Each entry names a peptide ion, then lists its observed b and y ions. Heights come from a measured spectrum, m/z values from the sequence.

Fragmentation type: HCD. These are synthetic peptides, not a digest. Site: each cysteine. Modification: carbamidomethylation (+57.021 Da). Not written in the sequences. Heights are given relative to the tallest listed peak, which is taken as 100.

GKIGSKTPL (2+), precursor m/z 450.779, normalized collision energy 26
132.10=32 y1
186.12=100 b2
229.15=57 y2
299.21=28 b3
330.20=18 y3
385.23=15 b8++
545.33=11 y5
571.36=16 b6
602.35=63 y6
672.40=22 b7
715.43=61 y7

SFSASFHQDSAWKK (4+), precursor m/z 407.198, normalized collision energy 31
147.11=57 y1
235.11=33 b2
275.21=31 y2
310.18=11 y5++
431.72=3 y7++
461.29=25 y3
500.25=77 y8++
532.32=10 y4
573.79=22 y9++
617.30=100 y10++
619.36=29 y5
652.82=33 y11++
696.34=12 y12++
734.38=21 y6
862.44=31 y7
999.50=12 y8

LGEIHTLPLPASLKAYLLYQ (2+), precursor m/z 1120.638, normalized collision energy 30
147.08=19 y1
171.11=6 b2
300.16=28 b3
310.14=33 y2
413.24=7 b4
423.22=5 y3
536.31=6 y4
536.31=6 b10++
550.30=49 b5
571.83=3 b11++
651.35=83 b6
764.43=100 b7
771.46=20 b15++
852.99=13 b16++
861.48=13 b8
898.50=9 y7
909.53=6 b17++
914.52=3 y16++
966.07=7 b18++
974.57=54 b9
1011.59=3 y8
1047.60=5 b19++
1071.62=2 b10
1098.62=3 y9
1142.66=12 b11
1229.69=9 b12
1266.71=14 y11
1342.77=21 b13
1470.87=7 b14
1476.85=23 y13
1589.93=5 y14
1690.98=4 y15
1704.97=5 b16
1818.05=2 b17
1931.14=2 b18

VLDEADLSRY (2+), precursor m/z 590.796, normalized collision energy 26
182.08=2 y1
213.16=26 b2
328.19=10 b3
338.18=2 y2
425.21=8 y3
427.21=1 y7++
457.23=5 b4
484.72=2 y8++
500.26=5 b9++
528.27=3 b5
538.30=8 y4
541.26=5 y9++
643.29=3 b6
653.33=21 y5
724.36=25 y6
756.38=1 b7
843.41=1 b8
853.41=18 y7
968.43=100 y8
999.51=2 b9
1081.52=13 y9

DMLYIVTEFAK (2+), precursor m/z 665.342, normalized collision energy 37
147.11=9 y1
218.15=13 y2
247.07=100 b2
360.16=32 b3
365.22=28 y3
494.26=12 y4
523.22=4 b4
595.31=28 y5
636.31=1 b5
694.38=28 y6
735.37=1 b6
807.46=26 y7
970.52=16 y8
1083.61=4 y9

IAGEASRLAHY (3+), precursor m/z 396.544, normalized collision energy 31
182.08=21 y1
185.13=25 b2
242.15=1 b3
319.14=62 y2
343.19=4 b7++
373.70=2 y6++
390.18=9 y3
409.22=21 y7++
473.74=16 y8++
502.25=85 y9++
503.26=11 y4
529.26=4 b6
537.77=100 y10++
659.36=4 y5
685.36=67 b7
746.39=22 y6
817.43=33 y7
869.48=1 b9
946.47=6 y8
1003.50=9 y9

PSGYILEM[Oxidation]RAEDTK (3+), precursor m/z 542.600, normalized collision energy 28
147.11=14 y1
185.09=27 b2
242.11=5 b3
248.16=100 y2
363.19=3 y3
405.18=12 b4
433.71=9 y7++
498.23=4 y8++
518.26=11 b5
532.27=2 b9++
554.77=8 y9++
563.27=3 y5
567.78=2 b10++
611.31=18 y10++
631.34=4 b6
632.31=6 b11++
689.82=77 b12++
692.84=8 y11++
719.37=3 y6
721.35=57 y12++
760.39=3 b7
764.87=90 y13++

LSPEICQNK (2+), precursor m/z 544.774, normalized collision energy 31
147.11=5 y1
201.12=8 b2
261.16=2 y2
331.67=1 y5++
389.21=1 y3
427.22=1 b4
444.72=100 y7++
488.23=6 y8++
540.30=1 b5
549.24=7 y4
662.33=15 y5
791.37=7 y6
888.42=19 y7
975.46=3 y8

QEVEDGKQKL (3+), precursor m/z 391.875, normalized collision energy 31
132.10=50 y1
258.11=12 b2
258.68=6 y4++
260.20=39 y2
287.19=100 y5++
344.70=38 y6++
357.18=4 b3
388.26=32 y3
409.22=40 y7++
458.76=25 y8++
516.35=12 y4
521.76=30 b9++
573.37=45 y5
688.40=55 y6
817.44=39 y7
914.42=4 b8